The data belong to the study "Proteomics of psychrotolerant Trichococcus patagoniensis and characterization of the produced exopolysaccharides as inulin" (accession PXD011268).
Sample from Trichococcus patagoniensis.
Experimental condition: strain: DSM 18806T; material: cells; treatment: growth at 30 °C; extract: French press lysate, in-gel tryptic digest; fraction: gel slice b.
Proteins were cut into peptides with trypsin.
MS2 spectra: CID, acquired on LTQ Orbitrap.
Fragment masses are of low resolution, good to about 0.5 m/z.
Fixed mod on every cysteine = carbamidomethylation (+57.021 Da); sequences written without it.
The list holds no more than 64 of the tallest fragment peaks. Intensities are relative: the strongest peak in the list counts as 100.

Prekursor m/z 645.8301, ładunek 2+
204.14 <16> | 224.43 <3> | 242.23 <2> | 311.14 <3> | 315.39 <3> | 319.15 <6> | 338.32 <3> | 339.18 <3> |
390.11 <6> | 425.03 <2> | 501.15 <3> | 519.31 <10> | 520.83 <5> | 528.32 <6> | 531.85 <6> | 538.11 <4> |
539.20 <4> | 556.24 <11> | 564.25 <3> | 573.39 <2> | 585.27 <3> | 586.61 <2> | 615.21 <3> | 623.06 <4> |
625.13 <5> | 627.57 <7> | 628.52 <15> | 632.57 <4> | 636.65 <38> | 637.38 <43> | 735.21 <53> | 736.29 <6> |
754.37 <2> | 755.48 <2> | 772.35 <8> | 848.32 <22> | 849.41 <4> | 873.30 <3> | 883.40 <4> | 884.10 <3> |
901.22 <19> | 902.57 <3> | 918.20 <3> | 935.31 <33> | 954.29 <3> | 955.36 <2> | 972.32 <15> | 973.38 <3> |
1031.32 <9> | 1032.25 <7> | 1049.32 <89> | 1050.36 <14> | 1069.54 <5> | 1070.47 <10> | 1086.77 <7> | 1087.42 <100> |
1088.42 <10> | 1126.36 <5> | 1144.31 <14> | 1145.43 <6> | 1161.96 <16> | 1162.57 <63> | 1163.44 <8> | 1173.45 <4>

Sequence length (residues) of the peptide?
Its length is 12 residues.

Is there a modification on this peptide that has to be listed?
No, none to report.

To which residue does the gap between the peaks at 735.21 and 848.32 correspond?
Observed difference: 113.11. Matching residue: leucine or isoleucine (L/I). Residue mass: 113.08.

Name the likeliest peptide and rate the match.
KINSLSEEADGK
ID confidence: secure

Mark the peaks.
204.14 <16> y2 | 224.43 <3> none | 242.23 <2> b2 | 311.14 <3> none | 315.39 <3> none | 319.15 <6> y3 | 338.32 <3> none | 339.18 <3> b3-NH3 |
390.11 <6> y4 | 425.03 <2> none | 501.15 <3> y5-H2O | 519.31 <10> y5 | 520.83 <5> none | 528.32 <6> a5 | 531.85 <6> none | 538.11 <4> b5-H2O |
539.20 <4> b5-NH3 | 556.24 <11> b5 | 564.25 <3> none | 573.39 <2> none | 585.27 <3> none | 586.61 <2> none | 615.21 <3> none | 623.06 <4> none |
625.13 <5> b6-H2O | 627.57 <7> none | 628.52 <15> none | 632.57 <4> none | 636.65 <38> parent-H2O^2+ | 637.38 <43> none | 735.21 <53> y7 | 736.29 <6> y7 isotope |
754.37 <2> b7-H2O | 755.48 <2> none | 772.35 <8> b7 | 848.32 <22> y8 | 849.41 <4> y8 isotope | 873.30 <3> none | 883.40 <4> b8-H2O | 884.10 <3> none |
901.22 <19> b8 | 902.57 <3> none | 918.20 <3> none | 935.31 <33> y9 | 954.29 <3> b9-H2O | 955.36 <2> none | 972.32 <15> b9 | 973.38 <3> b9 isotope |
1031.32 <9> y10-H2O | 1032.25 <7> none | 1049.32 <89> y10 | 1050.36 <14> y10 isotope | 1069.54 <5> b10-H2O | 1070.47 <10> b10-NH3 | 1086.77 <7> none | 1087.42 <100> b10 |
1088.42 <10> b10 isotope | 1126.36 <5> b11-H2O | 1144.31 <14> b11 | 1145.43 <6> none | 1161.96 <16> none | 1162.57 <63> y11 | 1163.44 <8> y11 isotope | 1173.45 <4> none

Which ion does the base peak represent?
m/z 1087.42 is due to b10, that is, the first 10 residues (KINSLSEEAD), charge 1+.